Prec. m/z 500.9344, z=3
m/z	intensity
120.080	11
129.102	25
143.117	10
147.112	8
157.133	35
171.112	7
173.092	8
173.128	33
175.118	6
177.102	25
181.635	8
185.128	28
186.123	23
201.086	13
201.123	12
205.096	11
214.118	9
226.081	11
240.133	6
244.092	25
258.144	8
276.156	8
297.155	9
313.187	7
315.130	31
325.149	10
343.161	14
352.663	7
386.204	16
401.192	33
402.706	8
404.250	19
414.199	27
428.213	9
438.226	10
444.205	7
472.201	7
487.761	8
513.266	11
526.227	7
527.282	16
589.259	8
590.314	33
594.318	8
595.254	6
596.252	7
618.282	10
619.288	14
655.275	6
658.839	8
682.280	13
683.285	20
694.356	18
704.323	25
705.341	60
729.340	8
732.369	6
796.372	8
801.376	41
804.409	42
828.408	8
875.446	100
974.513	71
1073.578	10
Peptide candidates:
  IAENVVAVDGEKEK, probability 99%
Modified residues: none; Formula: C64H109N17O24; Calculated mass: 1499.7831 Da; Bonds covered: 12 of 13; Observed mass: 1499.781 Da
Identified fragments: y1-H2O (129.102), int(VA-CO) (143.117), y1 (147.112), a2 (157.133), int(VA) (171.112), int(AE-CO) (173.092), b2 (185.128), int(NV-CO) (186.123), int(AE) (201.086), int(NV) (214.118), int(EN-H2O) (226.081), int(EN) (244.092), y2-H2O (258.144), y2 (276.156), int(NVV) (313.187), int(AEN) (315.130), int(ENV-H2O) (325.149), int(ENV) (343.161), y7++ (402.706), y3 (404.250), int(AENV) (414.199), b4 (428.213), y8++ (438.226), int(GEKE) (444.205), y9++ (487.761), b5 (527.282), y5 (590.314), y11++ (594.318), y12++ (658.839), y13++ (694.356), y6 (705.341), y7 (804.409), y8 (875.446), y9 (974.513), y10 (1073.578)

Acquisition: Source species: Arabidopsis thaliana. Conditions of this sample: genotype: DCS1 overexpression (YFP tag); treatment: immunoprecipitation bait DCS1 (YFP tag). Protease for the digest: trypsin. MS2 spectra: HCD, acquired on Orbitrap Fusion.